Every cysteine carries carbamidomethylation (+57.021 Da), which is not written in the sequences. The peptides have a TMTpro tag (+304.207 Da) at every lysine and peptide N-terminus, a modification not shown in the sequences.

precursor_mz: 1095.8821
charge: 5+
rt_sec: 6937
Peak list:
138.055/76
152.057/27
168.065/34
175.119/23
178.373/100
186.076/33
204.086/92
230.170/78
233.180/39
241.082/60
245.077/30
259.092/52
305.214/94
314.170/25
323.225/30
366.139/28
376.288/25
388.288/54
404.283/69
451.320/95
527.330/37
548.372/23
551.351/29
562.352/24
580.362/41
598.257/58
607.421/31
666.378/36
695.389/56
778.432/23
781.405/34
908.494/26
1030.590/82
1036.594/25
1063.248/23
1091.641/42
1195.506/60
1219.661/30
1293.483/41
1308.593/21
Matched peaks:
  451.32 y1
  580.36 y2
  695.39 y3
  404.28 b1
  551.35 b2
  666.38 b3
  781.41 b4
  1293.48 b8
  562.35 y2-H2O
  1195.51 b8-H3PO4
  1308.59 b9-H3PO4
  376.29 a1
  305.21 whole tag
Suggested sequence: VFDDDS[Phospho]DDIEEEEEADEKECEDADDKEEDNDIDEK (probable, 90%)
Modifications: phosphorylation on S6; Precursor mass error: +1.3 ppm; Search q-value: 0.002; From protein: 17S U2 SnRNP complex component HTATSF1 (Htatsf1, Q8BGC0); Protein positions: 640-674; Species: Mus musculus; Stretches of unproven order: D5-D8, I9-I32

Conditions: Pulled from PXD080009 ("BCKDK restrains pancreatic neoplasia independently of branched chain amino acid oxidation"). Sample: Mus musculus. Pancreas ground under liquid nitrogen, lysed with SDC, S-trap tryptic digestion, TMTpro 16-plex labelling, Fe-NTA phosphopeptide enrichment, nanoLC Orbitrap Fusion Lumos with FAIMS, DDA hrMS2. Sample details: material: pancreas tissue; extract: phosphopeptide enrichment (Fe-NTA). Proteolytic enzyme: trypsin. Setup: Orbitrap Fusion Lumos, HCD.